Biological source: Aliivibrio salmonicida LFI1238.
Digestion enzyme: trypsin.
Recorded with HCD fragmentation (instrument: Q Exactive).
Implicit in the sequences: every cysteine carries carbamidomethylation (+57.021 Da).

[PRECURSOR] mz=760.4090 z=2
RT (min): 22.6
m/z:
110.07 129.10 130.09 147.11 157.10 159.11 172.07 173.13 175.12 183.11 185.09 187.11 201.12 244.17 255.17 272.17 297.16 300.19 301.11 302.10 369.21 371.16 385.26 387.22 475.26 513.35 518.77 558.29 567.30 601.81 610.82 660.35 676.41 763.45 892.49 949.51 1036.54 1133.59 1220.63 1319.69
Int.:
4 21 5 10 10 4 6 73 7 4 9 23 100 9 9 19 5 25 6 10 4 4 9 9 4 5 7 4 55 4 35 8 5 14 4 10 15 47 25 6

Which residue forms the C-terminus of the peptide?
R, that is, arginine.

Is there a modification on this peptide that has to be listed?
No, there is none to report.

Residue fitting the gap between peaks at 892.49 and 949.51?
The gap is 57.02, which matches glycine (G), residue mass 57.02.

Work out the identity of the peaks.
157.10 (internal SP-CO), 159.11 (internal VS-CO), 173.13 (a2), 175.12 (y1), 183.11 (b2-H2O), 185.09 (internal SP), 187.11 (internal VS), 201.12 (b2), 272.17 (y2), 300.19 (b3), 369.21 (b4-H2O), 371.16 (internal PSGE), 385.26 (y3), 387.22 (b4), 475.26 (y8(2+)), 513.35 (y4), 518.77 (y9(2+)), 558.29 (y10-H2O(2+)), 567.30 (y10(2+)), 601.81 (y11-H2O(2+)), 610.82 (y11(2+)), 660.35 (y12(2+)), 676.41 (y5), 763.45 (y6), 892.49 (y7), 949.51 (y8), 1036.54 (y9), 1133.59 (y10), 1220.63 (y11), 1319.69 (y12)

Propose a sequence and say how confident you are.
{"SLVSPSGESYKLPR": 0.99}

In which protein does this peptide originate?
Aerobic respiration control protein ArcA (arcA, B6EKZ0), residues 150 to 163.

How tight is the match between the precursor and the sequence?
Error -0.5 ppm vs. calculated m/z 760.4094.

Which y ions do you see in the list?
y1, y2, y3, y4, y5, y6, y7, y8, y9, y10, y11 and y12.